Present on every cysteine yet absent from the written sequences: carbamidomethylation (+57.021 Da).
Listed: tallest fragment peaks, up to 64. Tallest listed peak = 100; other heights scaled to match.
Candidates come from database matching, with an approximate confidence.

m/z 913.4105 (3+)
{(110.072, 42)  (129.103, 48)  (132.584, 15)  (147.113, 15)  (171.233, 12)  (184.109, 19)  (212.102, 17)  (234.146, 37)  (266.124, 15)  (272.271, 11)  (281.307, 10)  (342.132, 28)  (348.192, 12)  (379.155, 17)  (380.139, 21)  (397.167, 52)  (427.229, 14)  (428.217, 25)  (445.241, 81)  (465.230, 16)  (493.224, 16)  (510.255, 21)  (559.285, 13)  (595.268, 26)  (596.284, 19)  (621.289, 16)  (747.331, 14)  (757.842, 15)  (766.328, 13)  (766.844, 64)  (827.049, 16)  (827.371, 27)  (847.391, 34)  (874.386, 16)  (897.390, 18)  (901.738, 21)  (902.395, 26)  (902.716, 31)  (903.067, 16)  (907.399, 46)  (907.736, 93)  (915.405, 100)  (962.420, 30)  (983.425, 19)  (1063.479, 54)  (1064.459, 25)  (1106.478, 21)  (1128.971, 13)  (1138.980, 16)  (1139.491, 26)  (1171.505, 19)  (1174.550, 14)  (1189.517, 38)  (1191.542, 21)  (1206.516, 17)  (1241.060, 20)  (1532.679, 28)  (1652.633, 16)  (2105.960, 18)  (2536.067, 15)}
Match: QMHLQHSETNPEDKTDSNSNPNSK (prob. 99%)
Modifications: none
Elemental formula: C109H172N36O45S
Theoretical neutral mass: 2737.1998 Da
Mass error: +3.6 ppm
Bond coverage: 13 of 23
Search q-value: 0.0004
Protein: Mitochondrial inner membrane i-AAA protease supercomplex subunit MGR3 (CAALFM_CR03860CA, A0A1D8PSL1)
Residues: 385-408
Measured neutral mass: 2737.210 Da
Assignments:
y1+	147.11
y2+	234.15
y3+	348.19
y4+	445.24
y5+	559.29
y8+	847.39
y9+	962.42
y10+	1063.48
y11+	1191.54
y11++	596.28
y14+	1532.68
y14++	766.84
y16++	874.39
b3+	397.17
b4+	510.26
b10+	1206.52
y1-H2O+	129.10
y4-H2O+	427.23
y4-NH3+	428.22
y11-NH3+	1174.55
y14-H2O++	757.84
y20-NH3++	1106.48
b3-H2O+	379.16
b3-NH3+	380.14
b4-NH3+	493.22
b5-NH3+	621.29
b10-NH3+	1189.52
b10-NH3++	595.27
b20-NH3++	1138.98
prec-H2O+++	907.40
prec-NH3+++	907.74
internal NP-CO	184.11
internal NP	212.10
internal QH	266.12
internal PED	342.13
imm. H	110.07
b20-NH3++ iso1	1139.49

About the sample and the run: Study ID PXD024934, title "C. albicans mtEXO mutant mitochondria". This sample is of Candida albicans origin. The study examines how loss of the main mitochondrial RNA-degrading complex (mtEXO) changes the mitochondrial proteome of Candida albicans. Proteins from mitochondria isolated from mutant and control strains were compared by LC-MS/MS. Recorded for this sample: material: isolated mitochondria; extract: FASP trypsin digest. Proteins were subjected to digestion with trypsin. Fragmentation was carried out by HCD, with LTQ Orbitrap Elite as the instrument.